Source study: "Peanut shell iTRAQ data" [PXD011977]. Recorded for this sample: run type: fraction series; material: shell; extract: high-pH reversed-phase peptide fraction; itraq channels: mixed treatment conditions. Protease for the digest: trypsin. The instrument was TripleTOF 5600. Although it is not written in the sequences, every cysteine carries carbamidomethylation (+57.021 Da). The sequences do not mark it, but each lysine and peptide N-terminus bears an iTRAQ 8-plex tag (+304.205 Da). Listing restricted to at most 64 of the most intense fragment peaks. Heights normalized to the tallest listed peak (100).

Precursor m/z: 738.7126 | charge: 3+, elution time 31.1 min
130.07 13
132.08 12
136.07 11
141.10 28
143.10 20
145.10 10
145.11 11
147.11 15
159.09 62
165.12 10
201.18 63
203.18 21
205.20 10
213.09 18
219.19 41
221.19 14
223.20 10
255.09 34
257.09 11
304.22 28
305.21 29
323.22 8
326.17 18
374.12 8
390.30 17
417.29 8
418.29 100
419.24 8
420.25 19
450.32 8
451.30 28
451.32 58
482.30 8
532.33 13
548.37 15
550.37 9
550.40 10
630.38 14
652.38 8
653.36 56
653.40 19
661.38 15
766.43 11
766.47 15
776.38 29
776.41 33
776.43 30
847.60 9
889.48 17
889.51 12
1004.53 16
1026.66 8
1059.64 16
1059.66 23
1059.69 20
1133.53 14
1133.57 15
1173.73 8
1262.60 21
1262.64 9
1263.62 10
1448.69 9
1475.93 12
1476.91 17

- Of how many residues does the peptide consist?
  Residue count: 13.

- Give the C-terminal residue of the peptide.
  It is lysine (K).

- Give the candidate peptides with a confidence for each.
  LNEDIN(+0.98)EEWISDK, almost certain

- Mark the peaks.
  159.09  Imm-W
374.12  int(N(+0.98)EE)
390.30  a1
418.29  b1
451.32  y1
532.33  b2
653.36  y3
661.38  b3
766.47  y4
776.41  b4
889.48  b5
1004.53  b6
1133.57  b7
1262.60  b8
1448.69  b9